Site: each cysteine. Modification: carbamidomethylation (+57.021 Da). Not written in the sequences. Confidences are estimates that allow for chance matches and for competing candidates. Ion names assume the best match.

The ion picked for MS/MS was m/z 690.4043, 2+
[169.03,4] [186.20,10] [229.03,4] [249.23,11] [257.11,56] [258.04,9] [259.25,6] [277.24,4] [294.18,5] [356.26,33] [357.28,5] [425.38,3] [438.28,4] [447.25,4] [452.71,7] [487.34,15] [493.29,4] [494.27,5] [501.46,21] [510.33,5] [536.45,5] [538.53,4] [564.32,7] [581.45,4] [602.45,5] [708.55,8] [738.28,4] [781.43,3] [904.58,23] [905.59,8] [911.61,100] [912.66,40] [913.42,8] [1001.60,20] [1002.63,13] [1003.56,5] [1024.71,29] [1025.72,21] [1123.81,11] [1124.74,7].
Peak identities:
  487.34 y(4)
  602.45 y(5) +D
  911.61 y(8) +PVL
  1024.71 y(9) +L
  1123.81 y(10) +V
  186.20 b(2) +[+43.0058]-AA
  257.11 b(3) +A
  356.26 b(4) +V
  912.66 y(8) 13C
  1025.72 y(9) 13C
  1124.74 y(10) 13C
Sequence: [+43.0058]-AAAVLPVLDLAQR, probability 85%
Modified residues: carbamylation on the N-terminus
Formula: C61H106N18O18
Taxon: Homo sapiens
Measured neutral mass: 1378.794 Da

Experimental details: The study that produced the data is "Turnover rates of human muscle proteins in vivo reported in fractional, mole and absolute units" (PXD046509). Sample origin: Homo sapiens. The sample: material: vastus lateralis muscle; clinical group: healthy, physically active; treatment: daily deuterium oxide (D2O) intake; time: day 8 of D2O intake. Enzyme used for proteolysis: trypsin. Acquisition: HCD on Q Exactive HF. The fragment scans are low resolution (about ±0.5 m/z).